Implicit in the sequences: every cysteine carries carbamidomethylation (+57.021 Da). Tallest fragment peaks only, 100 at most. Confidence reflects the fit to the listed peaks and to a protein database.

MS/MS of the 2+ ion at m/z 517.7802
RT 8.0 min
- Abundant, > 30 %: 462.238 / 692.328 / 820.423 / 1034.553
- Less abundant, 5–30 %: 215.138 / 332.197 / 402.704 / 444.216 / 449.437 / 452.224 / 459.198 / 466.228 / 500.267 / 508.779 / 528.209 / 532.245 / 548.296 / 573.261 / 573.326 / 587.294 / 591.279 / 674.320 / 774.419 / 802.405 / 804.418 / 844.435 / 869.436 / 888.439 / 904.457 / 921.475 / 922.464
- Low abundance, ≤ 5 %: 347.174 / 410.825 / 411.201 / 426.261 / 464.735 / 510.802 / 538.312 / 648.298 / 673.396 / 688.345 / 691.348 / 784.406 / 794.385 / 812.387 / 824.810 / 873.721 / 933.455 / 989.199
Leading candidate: LTKTEPMSK
Confidence: near certain
Modified residues: none
Elemental formula: C44H79N11O15S
Mass error: -1.9 ppm
Matched intensity: 70%
Cleavages seen: 6 of 8
Residues whose order the peaks leave open: P6-S8
Fragment annotation: 1034.553 [p] | 820.423 [y7] | 692.328 [y6] | 462.238 [y4] | 921.475 [y8] | 591.279 [y5] | 888.439 [b8] | 573.326 [b5] | 904.457 [y8-NH3] | 802.405 [y7-H2O] | 674.320 [y6-H2O] | 215.138 [b2] | 508.779 [p-H2O²⁺] | 573.261 [y5-H2O] | 784.406 [b7-NH3] | 347.174 [y3-H2O]

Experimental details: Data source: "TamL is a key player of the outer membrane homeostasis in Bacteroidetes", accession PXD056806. Taxonomy: Flavobacterium johnsoniae. The sample: medium: CYE medium. For digestion, trypsin was used. MS instrument: timsTOF Pro.